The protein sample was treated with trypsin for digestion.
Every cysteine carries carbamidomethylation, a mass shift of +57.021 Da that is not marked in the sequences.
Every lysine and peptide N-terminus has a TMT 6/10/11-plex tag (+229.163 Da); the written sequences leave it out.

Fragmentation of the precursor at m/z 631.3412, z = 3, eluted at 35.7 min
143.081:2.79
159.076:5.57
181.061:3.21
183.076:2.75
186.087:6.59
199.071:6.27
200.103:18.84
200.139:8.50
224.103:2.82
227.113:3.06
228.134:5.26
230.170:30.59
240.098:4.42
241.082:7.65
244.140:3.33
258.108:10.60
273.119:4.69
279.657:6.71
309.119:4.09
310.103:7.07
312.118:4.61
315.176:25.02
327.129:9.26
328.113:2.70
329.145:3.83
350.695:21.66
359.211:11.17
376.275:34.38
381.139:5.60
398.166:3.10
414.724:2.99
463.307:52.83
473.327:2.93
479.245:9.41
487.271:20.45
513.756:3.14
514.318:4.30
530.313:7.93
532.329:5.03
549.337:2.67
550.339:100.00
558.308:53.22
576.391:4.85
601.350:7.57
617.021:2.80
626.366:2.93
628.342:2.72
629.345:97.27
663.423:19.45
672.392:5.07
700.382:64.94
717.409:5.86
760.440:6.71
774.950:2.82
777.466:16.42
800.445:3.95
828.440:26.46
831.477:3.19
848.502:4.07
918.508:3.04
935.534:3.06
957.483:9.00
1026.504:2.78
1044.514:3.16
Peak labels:
143.081 → int. AA
159.076 → int. SA
186.087 → int. AN
200.103 → int. QA
200.139 → int. NL-CO
228.134 → int. NL
230.170 → cleaved tag
240.098 → int. QE-H2O
258.108 → int. QE
273.119 → int. SAN
329.145 → int. AQE
359.211 → b_1
376.275 → y_1
463.307 → y_2
487.271 → b_2
530.313 → a_3
532.329 → y_3-H2O
550.339 → y_3
558.308 → b_3
601.350 → a_4
629.345 → b_4
663.423 → y_4
672.392 → a_5
700.382 → b_5
760.440 → y_5-NH3
777.466 → y_5
800.445 → a_6
828.440 → b_6
831.477 → y_6-NH3
848.502 → y_6
918.508 → y_7-NH3
935.534 → y_7
957.483 → b_7
1026.504 → b_8-H2O
1044.514 → b_8
Match: EQAAAQESANLSSK (confidence 99%)
Elemental formula: C73[13C]8H136N20[15N]2O29
Calculated monoisotopic mass: 1891.0053 Da
Precursor error: -1.8 ppm
Explained intensity: 80%
Cleavages seen: 13 of 13
Order taken from the database: none